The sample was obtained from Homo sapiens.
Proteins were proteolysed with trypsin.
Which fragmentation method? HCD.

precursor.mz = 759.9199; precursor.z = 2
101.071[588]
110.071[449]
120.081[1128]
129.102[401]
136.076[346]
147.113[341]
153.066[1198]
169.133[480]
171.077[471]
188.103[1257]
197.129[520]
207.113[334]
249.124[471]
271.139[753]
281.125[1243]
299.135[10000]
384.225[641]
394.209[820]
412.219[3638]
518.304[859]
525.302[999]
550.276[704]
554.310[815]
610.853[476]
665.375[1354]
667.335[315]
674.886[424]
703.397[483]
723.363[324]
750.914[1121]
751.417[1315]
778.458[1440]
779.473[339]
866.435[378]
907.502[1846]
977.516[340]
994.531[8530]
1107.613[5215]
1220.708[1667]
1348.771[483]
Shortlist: {"[+42.0106]-AGQLLSELFTNRK": "80%", "[+42.0106]-AGQLISELFTNRK": "20%"}
I/L variants: identical fragment masses.
Neutral mass: 1517.825 Da
Annotation under the best match: b3 (299.135), y8 (994.531), y9 (1107.613), b4 (412.219), y7 (907.502), y10 (1220.708), y6 (778.458), y5 (665.375), precursor-H2O++ isotope (751.417), b3-H2O (281.125), b2-H2O (153.066), imm F (120.081), precursor-H2O++ (750.914), b5 (525.302), y4 (518.304), b4-H2O (394.209), y9++ (554.310), a3 (271.139), a4 (384.225), imm Q (101.071), y11 (1348.771), y12++ (703.397), y10++ (610.853), internal FT (249.124), b2 (171.077), y11++ (674.886), y1-H2O (129.102), y1 (147.113), y8-NH3 (977.516), b7-H2O (723.363)